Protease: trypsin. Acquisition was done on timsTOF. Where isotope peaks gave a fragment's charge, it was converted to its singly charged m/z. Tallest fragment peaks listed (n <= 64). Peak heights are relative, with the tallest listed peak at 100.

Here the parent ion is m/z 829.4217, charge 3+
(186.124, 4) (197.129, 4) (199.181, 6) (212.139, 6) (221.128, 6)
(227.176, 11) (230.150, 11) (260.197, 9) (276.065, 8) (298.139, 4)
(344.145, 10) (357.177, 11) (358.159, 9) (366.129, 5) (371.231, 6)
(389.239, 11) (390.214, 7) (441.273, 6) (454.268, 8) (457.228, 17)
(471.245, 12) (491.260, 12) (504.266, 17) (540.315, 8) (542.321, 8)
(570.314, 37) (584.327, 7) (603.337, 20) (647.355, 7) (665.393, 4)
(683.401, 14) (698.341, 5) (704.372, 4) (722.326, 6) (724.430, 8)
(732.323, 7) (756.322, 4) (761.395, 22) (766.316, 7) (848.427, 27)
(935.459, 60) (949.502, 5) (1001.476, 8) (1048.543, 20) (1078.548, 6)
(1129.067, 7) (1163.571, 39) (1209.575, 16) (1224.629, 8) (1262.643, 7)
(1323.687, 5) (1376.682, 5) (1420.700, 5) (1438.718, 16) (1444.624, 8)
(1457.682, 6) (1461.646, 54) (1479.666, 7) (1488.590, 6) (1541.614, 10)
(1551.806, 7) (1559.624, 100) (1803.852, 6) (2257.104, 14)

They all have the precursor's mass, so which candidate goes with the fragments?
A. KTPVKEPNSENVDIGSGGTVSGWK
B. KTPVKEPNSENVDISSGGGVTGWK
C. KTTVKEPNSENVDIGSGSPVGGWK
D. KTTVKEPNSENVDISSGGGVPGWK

The answer is B. Matched b and y ions by option: 16 for A, 19 for B, 5 for C and 5 for D.

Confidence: high
Fragment assignments:
y3	390.214
y4	491.260
y6	647.355
y7	704.372
y8	761.395
y9	848.427
y10	935.459
y11	1048.543
y12	1163.571
y13	1262.643
y14	1376.682
y18	1803.852
y22	2257.104
y22(2+)	1129.067
b2	230.150
b11	1224.629
b12	1323.687
b13	1438.718
b14	1551.806
b2-H2O	212.139
b6-H2O	665.393
b13-H2O	1420.700
internal PVKE	454.268